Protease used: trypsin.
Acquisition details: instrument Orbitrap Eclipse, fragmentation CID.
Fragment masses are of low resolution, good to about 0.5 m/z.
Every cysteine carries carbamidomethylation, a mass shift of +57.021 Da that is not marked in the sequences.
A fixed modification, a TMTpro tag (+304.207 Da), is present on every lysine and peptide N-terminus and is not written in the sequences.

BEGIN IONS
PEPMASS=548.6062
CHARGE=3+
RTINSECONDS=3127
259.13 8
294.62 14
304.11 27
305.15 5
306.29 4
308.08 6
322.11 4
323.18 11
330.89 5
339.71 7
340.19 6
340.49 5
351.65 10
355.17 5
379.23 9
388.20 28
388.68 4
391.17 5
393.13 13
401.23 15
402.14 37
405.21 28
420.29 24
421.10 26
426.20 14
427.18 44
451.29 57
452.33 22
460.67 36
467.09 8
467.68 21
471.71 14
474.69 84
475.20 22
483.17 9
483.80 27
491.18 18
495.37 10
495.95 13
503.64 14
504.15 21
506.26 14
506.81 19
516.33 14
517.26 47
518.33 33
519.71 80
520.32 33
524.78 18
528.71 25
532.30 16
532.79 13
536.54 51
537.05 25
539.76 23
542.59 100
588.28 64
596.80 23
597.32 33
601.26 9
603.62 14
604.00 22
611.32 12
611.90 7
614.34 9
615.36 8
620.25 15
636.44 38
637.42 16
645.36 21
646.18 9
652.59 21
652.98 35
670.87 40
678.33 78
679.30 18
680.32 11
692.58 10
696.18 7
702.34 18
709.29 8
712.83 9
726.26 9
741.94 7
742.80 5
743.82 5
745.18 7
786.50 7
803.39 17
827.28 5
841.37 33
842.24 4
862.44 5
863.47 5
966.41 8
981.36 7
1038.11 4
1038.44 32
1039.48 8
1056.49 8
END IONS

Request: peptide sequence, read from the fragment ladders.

Taking the precursor at m/z 548.6062 with its charge of 3+, we get a neutral mass of 1642.797 Da.

y series, read from the C-terminus, starting from water plus a proton (19.018):
y2 304.11: +285.09 = a gap that may be E + R, or V + W (this step gives no order)
y3 405.21: +101.10 = T
y5 678.33: +273.12 = a gap that may be C(+57.02) + L/I, or S + W (this step gives no order)
y6 841.37: +163.04 = Y
y? 1056.49: +215.12 = a gap that may be N + T, or Q + S (this step gives no order)
Going from the last y ion to the whole peptide (MH+): 587.31 = a gap that may be P + W, after taking off the terminal +304.21 (this step gives no order)

b series read N-terminus first; origin at a proton (1.007):
b1 420.29: +419.28 = D with the terminal +304.21
b2 517.26: +96.97 = P
b3 588.28: +71.02 = A
b4 645.36: +57.08 = G
b5 702.34: +56.98 = G
b6 803.39: +101.05 = T
b7 966.41: +163.02 = Y

Result: DPAGGTY{273.12}T{285.09}, incomplete where a mass is shown.

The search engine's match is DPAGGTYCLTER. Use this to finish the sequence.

273.12 Da is C[+57.0215]L, whose residues add up to 273.115.
285.09 Da is ER, whose residues add up to 285.144.
Its calculated mass is 1642.795 Da, and the precursor gives 1642.797.

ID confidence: 99%
Fragment annotation: 304.11 is y2; 339.71 is y5(2+); 388.20 is y3-NH3; 402.14 is b6(2+); 405.21 is y3; 420.29 is b1; 421.10 is y6(2+); 471.71 is y7(2+); 474.69 is b7-H2O(2+); 483.80 is b7(2+); 517.26 is b2; 528.71 is y9(2+); 542.59 is prec-H2O(3+); 588.28 is b3; 620.25 is b9(2+); 645.36 is b4; 646.18 is b4 iso1; 670.87 is b10(2+); 678.33 is y5; 679.30 is y5 iso1; 702.34 is b5; 803.39 is b6; 841.37 is y6; 842.24 is y6 iso1; 966.41 is b7; 1056.49 is y9